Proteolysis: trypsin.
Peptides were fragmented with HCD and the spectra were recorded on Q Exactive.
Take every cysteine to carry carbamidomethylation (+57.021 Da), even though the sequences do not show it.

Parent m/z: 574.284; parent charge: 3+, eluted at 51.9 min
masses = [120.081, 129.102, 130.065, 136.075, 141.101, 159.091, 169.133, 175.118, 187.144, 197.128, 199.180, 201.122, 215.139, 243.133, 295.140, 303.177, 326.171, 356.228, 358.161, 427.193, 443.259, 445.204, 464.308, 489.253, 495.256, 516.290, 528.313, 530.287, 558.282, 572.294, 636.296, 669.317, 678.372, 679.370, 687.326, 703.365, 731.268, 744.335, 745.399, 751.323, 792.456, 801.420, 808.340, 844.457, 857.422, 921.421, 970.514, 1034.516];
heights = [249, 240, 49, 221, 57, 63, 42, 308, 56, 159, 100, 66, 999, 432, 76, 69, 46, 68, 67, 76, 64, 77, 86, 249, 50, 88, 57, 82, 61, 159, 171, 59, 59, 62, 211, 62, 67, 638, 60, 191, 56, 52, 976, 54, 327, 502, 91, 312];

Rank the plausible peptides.
LEDSK[+114.0429]LLGDM[+15.9949]WQR (0.99)

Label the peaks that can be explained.
175.118: y(1), 303.177: y(2), 489.253: y(3), 636.296: y(4), 751.323: y(5), 808.340: y(6), 921.421: y(7), 1034.516: y(8), 243.133: b(2), 358.161: b(3), 687.326: b(5), 970.514: b(8), 572.294: y(4)-CH4SO, 744.335: y(6)-CH4SO, 857.422: y(7)-CH4SO, 669.317: b(5)-H2O, 215.139: a(2), 356.228: int. K[+114.0429]L, 427.193: int. DSK[+114.0429]-H2O, 443.259: int. SK[+114.0429]L, 445.204: int. DSK[+114.0429], 159.091: immonium W

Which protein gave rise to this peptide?
Activating signal cointegrator 1 complex subunit 2 (Ascc2, Q91WR3), residues 299 to 311.

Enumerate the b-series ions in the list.
b2, b3, b5 and b8.